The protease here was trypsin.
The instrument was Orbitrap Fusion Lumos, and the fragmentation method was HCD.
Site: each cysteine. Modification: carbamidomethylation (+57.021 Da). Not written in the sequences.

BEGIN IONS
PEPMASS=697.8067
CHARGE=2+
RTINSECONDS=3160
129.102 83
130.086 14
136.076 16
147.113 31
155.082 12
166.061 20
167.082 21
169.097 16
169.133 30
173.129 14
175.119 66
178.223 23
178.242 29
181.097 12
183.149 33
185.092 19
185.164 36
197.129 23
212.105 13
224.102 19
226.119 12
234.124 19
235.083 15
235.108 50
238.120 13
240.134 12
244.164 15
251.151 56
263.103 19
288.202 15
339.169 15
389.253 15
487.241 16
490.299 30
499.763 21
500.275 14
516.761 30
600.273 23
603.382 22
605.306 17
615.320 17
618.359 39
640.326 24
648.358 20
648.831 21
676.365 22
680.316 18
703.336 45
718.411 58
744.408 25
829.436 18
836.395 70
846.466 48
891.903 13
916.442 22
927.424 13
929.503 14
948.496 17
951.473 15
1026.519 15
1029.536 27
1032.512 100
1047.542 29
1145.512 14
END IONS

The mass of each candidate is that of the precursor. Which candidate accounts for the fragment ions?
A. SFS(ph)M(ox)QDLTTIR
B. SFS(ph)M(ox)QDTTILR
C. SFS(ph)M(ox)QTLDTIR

A, sequence SFS(ph)M(ox)QDLTTIR. b and y ions matched in the spectrum: 8 for A, 6 for B and 6 for C.

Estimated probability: 95%
Fragment matches: 175.12 = y(1) | 235.11 = b(2) | 288.20 = y(2) | 389.25 = y(3) | 490.30 = y(4) | 603.38 = y(5) | 605.31 = y(10)-H3PO4++ | 718.41 = y(6) | 829.44 = y(7)-NH3 | 846.47 = y(7) | 929.50 = y(8)-CH4SO